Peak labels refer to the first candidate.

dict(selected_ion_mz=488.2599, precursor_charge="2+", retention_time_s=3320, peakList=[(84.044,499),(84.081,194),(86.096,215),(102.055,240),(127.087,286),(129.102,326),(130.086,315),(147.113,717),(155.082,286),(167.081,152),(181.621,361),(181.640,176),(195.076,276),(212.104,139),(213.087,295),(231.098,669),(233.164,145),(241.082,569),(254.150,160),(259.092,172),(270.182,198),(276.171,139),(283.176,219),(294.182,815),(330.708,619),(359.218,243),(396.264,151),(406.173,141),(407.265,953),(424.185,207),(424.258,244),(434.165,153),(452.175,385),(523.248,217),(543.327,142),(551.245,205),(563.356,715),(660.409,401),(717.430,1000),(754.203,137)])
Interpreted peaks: y1 = 147.113, y2 = 294.182, y3 = 407.265, y5 = 563.356, y6 = 660.409, y6++ = 330.708, y7 = 717.430, y7++ = 359.218, b2 = 259.092, y1-H2O = 129.102, y1-NH3 = 130.086, y2-H2O = 276.171, b2-H2O = 241.082, b5-H2O = 452.175, b6-H2O = 551.245, a1 = 102.055, a2 = 231.098, internal GP-CO = 127.087, internal GP = 155.082, internal GPG = 212.104, internal PGV = 254.150, internal GVL = 270.182, imm E-H2O = 84.044, imm K-NH3 = 84.081, imm L/I = 86.096
Potential peptides:
* EEGPGVLFK - 99%
Modifications: none; Molecular formula: C45H70N10O14; Calculated monoisotopic mass: 974.5073 Da; Mass error: -2.1 ppm; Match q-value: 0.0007

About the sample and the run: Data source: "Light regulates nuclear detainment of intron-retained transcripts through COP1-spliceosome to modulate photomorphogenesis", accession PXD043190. The sample derives from Arabidopsis thaliana. Recorded for this sample: genotype: DCS2 overexpression (YFP tag); treatment: immunoprecipitation bait DCS2 (YFP tag). Protein digestion was performed with trypsin. Fragmentation: HCD; instrument: Orbitrap Fusion.